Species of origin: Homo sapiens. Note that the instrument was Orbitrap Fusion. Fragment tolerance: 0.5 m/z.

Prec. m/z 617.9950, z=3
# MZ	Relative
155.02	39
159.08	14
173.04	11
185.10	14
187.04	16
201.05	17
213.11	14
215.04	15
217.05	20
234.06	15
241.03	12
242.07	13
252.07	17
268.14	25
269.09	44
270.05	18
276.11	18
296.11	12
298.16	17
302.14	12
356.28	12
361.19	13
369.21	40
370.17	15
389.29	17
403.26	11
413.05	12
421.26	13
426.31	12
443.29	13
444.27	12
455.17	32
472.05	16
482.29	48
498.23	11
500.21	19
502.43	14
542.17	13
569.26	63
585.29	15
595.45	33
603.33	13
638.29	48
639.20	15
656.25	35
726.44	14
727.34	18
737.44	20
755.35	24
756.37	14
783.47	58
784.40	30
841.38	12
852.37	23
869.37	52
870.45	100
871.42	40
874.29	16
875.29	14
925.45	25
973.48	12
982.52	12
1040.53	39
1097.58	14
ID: MHWSNVGGLSGMILTLK(+8.01)
Confidence: almost certain, 99%
Mods: a heavy SILAC label on K17
Precursor mass error: +0.3 ppm
Matched intensity: 58%
Protein: Zinc phosphodiesterase ELAC protein 2 (ELAC2, Q9BQ52)
Protein positions: 113-129
Taxon: Homo sapiens
Neutral mass: 1850.963 Da
Explained peaks: 155.02 -> y1, 159.08 -> W immonium, 185.10 -> y3++, 241.03 -> a2, 268.14 -> y2, 269.09 -> b2, 298.16 -> y5++, 369.21 -> y3, 426.31 -> b8-H2O++, 455.17 -> b3, 482.29 -> y4, 542.17 -> b4, 595.45 -> y5, 638.29 -> b5-H2O, 656.25 -> b5, 726.44 -> y6, 727.34 -> a6, 755.35 -> b6, 756.37 -> b6 13C, 783.47 -> y7, 784.40 -> y7 13C, 869.37 -> b8, 870.45 -> y8, 871.42 -> y8 13C, 982.52 -> b9, 1040.53 -> y10, 1097.58 -> y11